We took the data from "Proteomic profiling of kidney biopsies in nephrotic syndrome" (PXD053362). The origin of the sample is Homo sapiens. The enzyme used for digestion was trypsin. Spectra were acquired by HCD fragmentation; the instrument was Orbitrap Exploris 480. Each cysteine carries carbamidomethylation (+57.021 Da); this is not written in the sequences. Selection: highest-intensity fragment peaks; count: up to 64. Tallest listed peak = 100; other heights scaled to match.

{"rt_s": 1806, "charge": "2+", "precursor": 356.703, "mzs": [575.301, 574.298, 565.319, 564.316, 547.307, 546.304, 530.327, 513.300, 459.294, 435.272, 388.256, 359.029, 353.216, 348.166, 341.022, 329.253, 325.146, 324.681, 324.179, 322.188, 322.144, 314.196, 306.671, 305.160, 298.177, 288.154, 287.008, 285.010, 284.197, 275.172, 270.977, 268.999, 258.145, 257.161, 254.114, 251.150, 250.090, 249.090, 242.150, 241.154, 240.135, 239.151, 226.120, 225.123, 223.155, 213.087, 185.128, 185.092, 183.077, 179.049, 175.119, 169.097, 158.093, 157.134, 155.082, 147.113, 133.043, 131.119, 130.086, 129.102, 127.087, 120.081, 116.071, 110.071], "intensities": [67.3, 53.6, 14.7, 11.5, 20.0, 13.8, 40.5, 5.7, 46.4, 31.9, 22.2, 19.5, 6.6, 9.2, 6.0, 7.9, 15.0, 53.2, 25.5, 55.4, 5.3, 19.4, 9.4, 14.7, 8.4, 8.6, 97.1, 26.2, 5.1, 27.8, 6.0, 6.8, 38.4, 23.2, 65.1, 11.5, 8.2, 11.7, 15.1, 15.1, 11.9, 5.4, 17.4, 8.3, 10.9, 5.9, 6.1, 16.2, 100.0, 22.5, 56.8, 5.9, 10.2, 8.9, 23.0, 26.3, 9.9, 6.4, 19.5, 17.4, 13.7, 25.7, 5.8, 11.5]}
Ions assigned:
- y1 +K, 147.11
- y2 +Q, 275.17
- y3 +I, 388.26
- y4 +A, 459.29
- y5 +A, 530.33
- y6^2 +P, 314.20
- b2 +[Formyl]-GP, 183.08
- b3 +A, 254.11
- y1-H2O, 129.10
- y1-NH3, 130.09
- y2-H2O, 257.16
- y2-NH3, 258.15
- y5-NH3, 513.30
- a2, 155.08
- a3, 226.12
- int(PAA), 240.14
- int(PAAI), 353.22
Assignment: [Formyl]-GPAAIQK
Conf.: 85%
Other contenders: none found
Mods: formylation on the N-terminus; Theoretical neutral mass: 711.3915 Da; Share of listed intensity explained: 37%; Bond coverage: 6 of 6; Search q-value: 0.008; Protein match: Keratin, type I cytoskeletal 9 (KRT9, P35527); Position in protein: 193-199; Organism: Homo sapiens; Precursor neutral mass: 711.391 Da; Order not fixed by the main ion series: none